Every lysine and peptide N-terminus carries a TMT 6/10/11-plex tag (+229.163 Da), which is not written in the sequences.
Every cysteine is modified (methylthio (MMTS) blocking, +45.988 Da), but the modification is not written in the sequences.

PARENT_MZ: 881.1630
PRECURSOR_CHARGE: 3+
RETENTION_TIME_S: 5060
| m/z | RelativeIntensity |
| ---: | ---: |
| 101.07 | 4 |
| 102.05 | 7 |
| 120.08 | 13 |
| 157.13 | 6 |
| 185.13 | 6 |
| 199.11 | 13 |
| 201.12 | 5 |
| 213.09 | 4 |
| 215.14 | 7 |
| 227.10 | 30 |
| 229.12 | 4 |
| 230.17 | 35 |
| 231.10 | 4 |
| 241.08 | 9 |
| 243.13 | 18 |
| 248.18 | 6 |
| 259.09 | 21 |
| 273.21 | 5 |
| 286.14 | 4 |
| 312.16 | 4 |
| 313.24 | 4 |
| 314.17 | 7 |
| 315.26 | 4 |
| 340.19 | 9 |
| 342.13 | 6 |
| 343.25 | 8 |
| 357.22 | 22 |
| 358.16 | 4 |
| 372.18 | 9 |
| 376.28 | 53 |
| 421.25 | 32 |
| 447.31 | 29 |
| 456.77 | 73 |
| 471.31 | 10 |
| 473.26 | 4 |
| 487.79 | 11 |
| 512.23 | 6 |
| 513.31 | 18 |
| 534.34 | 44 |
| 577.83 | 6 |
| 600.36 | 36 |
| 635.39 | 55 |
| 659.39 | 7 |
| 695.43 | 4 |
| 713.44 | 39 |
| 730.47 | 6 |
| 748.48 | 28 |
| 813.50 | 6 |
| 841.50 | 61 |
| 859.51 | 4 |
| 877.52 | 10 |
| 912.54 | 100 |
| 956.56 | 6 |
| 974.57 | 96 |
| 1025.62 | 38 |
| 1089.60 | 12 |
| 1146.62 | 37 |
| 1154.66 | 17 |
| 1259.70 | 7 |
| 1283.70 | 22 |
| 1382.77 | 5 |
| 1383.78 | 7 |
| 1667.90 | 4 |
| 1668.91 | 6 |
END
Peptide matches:
  LQELQALEEVLGDPELTSAK, 0.99
Chemical formula: C111[13C]8H199N25[15N]2O39
Calculated mass: 2640.4628 Da
Backbone bonds with an ion: 19 of 19
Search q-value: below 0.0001
Species: Mus musculus
Residues the ladder does not order: none
What each peak is:
- 101.07: Q immonium
- 102.05: E immonium
- 157.13: AL-CO internal
- 185.13: AL internal
- 199.11: PE-CO internal
- 201.12: EV-CO internal
- 213.09: DP internal
- 215.14: LT internal
- 227.10: PE internal
- 229.12: EV internal
- 230.17: whole tag
- 231.10: EE-CO internal
- 241.08: EE-H2O internal
- 243.13: EL internal
- 259.09: EE internal
- 286.14: LGD internal
- 314.17: ALE internal
- 315.26: a1+
- 340.19: PEL internal
- 342.13: DPE internal
- 343.25: b1+
- 358.16: EEV internal
- 372.18: LEE internal
- 376.28: y1+
- 447.31: y2+
- 471.31: b2+
- 487.79: y7++
- 534.34: y3+
- 600.36: b3+
- 635.39: y4+
- 695.43: b4-H2O+
- 713.44: b4+
- 730.47: y5-H2O+
- 748.48: y5+
- 813.50: a5+
- 841.50: b5+
- 859.51: y6-H2O+
- 877.52: y6+
- 912.54: b6+
- 956.56: y7-H2O+
- 974.57: y7+
- 1025.62: b7+
- 1089.60: y8+
- 1146.62: y9+
- 1154.66: b8+
- 1259.70: y10+
- 1283.70: b9+
- 1382.77: b10+
- 1383.78: b10+ iso1
- 1667.90: b13+
- 1668.91: b13+ iso1

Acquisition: Derived from Mus musculus. Sample details: strain: C57BL/6J; material: quadriceps muscle; extract: TiO2 phosphopeptide enrichment (acetyl-lysine flow-through); sex: male; mixed groups: young, aged, aged + Corylin, pooled reference. The proteins had been digested by trypsin. Run on Orbitrap Fusion Lumos.